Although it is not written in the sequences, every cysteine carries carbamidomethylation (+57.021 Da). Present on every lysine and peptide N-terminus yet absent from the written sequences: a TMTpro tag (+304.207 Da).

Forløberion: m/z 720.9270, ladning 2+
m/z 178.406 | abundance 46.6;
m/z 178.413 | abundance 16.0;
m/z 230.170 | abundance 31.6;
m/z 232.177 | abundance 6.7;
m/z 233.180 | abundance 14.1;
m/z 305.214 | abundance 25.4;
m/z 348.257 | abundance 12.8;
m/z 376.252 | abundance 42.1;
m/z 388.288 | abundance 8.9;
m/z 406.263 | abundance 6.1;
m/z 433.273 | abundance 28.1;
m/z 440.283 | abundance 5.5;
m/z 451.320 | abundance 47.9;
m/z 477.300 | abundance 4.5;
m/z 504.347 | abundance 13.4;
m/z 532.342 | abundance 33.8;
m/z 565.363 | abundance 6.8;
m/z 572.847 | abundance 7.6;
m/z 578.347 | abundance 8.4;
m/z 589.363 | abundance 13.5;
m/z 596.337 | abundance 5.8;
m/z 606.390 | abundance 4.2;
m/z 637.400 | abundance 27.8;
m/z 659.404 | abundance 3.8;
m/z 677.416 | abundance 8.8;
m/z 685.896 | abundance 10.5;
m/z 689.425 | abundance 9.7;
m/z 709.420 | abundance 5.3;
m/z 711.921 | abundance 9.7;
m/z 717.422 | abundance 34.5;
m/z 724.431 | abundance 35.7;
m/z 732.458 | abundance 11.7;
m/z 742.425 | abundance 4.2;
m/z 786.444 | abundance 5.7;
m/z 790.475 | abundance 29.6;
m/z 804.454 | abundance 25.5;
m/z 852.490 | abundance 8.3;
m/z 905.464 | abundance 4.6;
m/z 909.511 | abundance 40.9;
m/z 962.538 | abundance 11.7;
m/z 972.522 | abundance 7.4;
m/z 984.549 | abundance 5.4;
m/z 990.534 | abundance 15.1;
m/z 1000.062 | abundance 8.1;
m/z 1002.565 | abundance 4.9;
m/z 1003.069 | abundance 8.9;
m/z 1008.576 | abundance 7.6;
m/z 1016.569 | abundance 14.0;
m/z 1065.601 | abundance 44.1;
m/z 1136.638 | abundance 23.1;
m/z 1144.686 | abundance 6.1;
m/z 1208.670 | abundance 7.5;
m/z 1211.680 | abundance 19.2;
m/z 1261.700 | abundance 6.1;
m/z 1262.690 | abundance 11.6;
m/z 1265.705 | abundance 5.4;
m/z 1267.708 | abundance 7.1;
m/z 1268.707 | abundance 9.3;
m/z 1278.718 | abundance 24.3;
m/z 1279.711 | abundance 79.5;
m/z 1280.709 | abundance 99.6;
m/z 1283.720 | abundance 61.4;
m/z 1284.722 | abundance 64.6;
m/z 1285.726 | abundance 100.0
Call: AGVGQSWK (very high)
Mods: only the fixed ones; Chemical formula: C53[13C]14H107N13[15N]4O17; Matched intensity: 38%; Backbone bonds with an ion: 7 of 7; Protein match: Tissue factor (F3, P13726); Precursor neutral mass: 1439.839 Da
What each peak is:
  451.320 y1
  637.400 y2
  724.431 y3
  852.490 y4
  909.511 y5
  1008.576 y6
  1065.601 y7
  376.252 b1
  433.273 b2
  532.342 b3
  589.363 b4
  717.422 b5
  804.454 b6
  990.534 b7
  786.444 b6-H2O
  972.522 b7-H2O
  348.257 a1
  504.347 a3
  689.425 a5
  962.538 a7
  711.921 precursor-H2O²⁺
  305.214 intact tag

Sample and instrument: The material is from Homo sapiens. Sample conditions: strain: HCT116; material: cell lysate; extract: soluble fraction after 48-58 °C heat gradient; multiplexed treatments: water control, O-acetyl-ADP-ribose, ADP-ribose, nicotinamide, NAD, AMP (1 mM each). Proteolysis was carried out with trypsin. The spectra come from Orbitrap Fusion Lumos, and fragmentation was by HCD.